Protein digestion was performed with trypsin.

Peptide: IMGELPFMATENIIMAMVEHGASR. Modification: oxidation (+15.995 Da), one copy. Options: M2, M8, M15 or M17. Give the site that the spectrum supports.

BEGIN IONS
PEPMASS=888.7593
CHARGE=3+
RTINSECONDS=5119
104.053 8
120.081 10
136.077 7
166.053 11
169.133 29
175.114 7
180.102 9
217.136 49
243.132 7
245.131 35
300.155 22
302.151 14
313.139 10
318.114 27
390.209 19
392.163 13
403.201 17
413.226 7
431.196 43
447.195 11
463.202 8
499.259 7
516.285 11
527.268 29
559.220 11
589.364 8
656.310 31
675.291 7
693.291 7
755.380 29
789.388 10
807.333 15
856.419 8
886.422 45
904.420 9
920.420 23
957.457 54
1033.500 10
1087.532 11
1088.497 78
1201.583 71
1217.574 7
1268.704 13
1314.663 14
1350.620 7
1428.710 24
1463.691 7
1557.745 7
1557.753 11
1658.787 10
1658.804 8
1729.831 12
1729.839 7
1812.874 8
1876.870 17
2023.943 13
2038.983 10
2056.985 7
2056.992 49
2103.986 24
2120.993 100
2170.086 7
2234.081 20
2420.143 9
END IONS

With the modification at M8, the peptide reads IMGELPFM[Oxidation]ATENIIMAMVEHGASR. Looking at b2 at 245.131, b4 at 431.196 and y20 at 2234.081, the match is with M8, not with M2. y10 at 1088.497, y12 at 1314.663 and y13 at 1428.710 can be matched with the modification on M8, but not with it on M15. Putting the modification on M8 matches y8 at 886.422, y9 at 957.457 and y10 at 1088.497; putting it on M17 does not.

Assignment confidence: almost certain, 99%
Assigned peaks: 2120.993 y19, 1088.497 y10, 1201.583 y11, 957.457 y9, 217.136 a2, 2056.992 y19-CH4SO, 886.422 y8, 431.196 b4, 245.131 b2, 656.310 y6, 527.268 y5, 755.380 y7, 318.114 int(MGE), 1428.710 y13, 300.155 int(GEL), 2234.081 y20, 390.209 y4, 1876.870 y17, 403.201 a4, 302.151 b3, 1314.663 y12, 392.163 int(PFM[Oxidation]), 2023.943 y18, 1557.753 y14, 120.081 Imm-F, 2420.143 y22, 1658.804 y15, 1812.874 y17-CH4SO, 463.202 int(PFM[Oxidation]A), 104.053 Imm-M, 856.419 y16-H2O++, 243.132 int(EL), 1729.839 y16, 2170.086 y20-CH4SO, 1463.691 b13, 693.291 int(PFM[Oxidation]ATE)